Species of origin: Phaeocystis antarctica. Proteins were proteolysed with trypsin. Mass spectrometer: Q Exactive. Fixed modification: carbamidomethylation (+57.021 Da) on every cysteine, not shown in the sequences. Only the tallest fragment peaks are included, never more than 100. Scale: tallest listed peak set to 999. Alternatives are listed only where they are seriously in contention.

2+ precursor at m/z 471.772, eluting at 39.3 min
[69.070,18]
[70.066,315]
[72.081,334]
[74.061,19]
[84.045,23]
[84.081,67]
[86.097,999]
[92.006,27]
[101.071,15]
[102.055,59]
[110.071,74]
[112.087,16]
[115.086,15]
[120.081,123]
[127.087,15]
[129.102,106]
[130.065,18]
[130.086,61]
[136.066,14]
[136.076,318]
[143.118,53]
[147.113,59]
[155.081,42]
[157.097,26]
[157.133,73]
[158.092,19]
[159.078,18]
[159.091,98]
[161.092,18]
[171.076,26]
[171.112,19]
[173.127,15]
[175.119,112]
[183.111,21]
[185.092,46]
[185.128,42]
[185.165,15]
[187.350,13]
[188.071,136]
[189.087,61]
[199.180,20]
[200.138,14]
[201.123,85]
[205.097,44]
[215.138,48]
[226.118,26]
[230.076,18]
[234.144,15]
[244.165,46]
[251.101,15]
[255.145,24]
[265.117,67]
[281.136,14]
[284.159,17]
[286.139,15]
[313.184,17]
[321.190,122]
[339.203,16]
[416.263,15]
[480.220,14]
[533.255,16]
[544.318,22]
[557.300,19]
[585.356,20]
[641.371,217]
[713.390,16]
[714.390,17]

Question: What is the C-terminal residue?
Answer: Residue: arginine (R).

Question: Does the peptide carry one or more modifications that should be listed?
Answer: No modification to report.

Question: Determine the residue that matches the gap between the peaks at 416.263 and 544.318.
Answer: The observed gap, 128.055, agrees with the residue mass of glutamine (Q), 128.059.

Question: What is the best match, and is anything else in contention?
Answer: TSIPQLAGR
Assignment confidence: 99%

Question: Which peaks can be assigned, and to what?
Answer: 86.097 immonium L/I | 70.066 immonium P | 641.371 y6 | 321.190 y6(2+) | 175.119 y1 | 201.123 int SI | 157.133 int LA-CO | 189.087 b2 | 185.128 int LA | 226.118 int PQ | 171.076 b2-H2O | 84.045 immonium Q-NH3 | 544.318 y5 | 183.111 int SI-H2O | 74.061 a1 | 158.092 y1-NH3 | 161.092 a2 | 284.159 b3-H2O | 313.184 int QLA | 112.087 immonium R-NH3 | 339.203 int IPQ | 173.127 int SI-CO | 101.071 immonium Q | 416.263 y4

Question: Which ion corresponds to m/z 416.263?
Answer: Peak m/z 416.263 -> y4: the last 4 residues (LAGR), charge 1+.

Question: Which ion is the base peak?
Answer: m/z 86.097, ion immonium L/I, the immonium ion of leucine or isoleucine.